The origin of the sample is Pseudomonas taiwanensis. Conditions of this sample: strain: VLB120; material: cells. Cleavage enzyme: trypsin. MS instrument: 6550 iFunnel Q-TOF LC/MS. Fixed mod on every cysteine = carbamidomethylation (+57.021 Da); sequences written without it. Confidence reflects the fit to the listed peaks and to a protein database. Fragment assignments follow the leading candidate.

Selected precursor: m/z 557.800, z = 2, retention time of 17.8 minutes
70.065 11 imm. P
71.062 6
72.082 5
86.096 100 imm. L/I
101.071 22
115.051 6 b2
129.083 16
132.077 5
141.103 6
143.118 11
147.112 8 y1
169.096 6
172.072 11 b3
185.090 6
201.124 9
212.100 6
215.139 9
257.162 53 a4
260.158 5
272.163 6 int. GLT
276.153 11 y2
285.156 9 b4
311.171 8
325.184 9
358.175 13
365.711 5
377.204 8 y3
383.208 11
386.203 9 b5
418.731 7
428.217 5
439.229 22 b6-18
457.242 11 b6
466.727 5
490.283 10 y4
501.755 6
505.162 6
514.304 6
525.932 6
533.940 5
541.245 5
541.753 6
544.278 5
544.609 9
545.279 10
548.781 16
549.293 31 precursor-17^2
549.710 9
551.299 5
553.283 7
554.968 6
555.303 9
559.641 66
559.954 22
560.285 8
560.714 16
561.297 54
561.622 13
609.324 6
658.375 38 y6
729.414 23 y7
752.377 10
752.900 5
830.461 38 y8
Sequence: GGGLTAPALTEK
Conf.: probable
Modifications: none; Intensity explained: 45%; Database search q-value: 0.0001; Protein: Pyruvate kinase (pyk, A0A7L9GLU0); Position in protein: 164-175; Taxon: Pseudomonas taiwanensis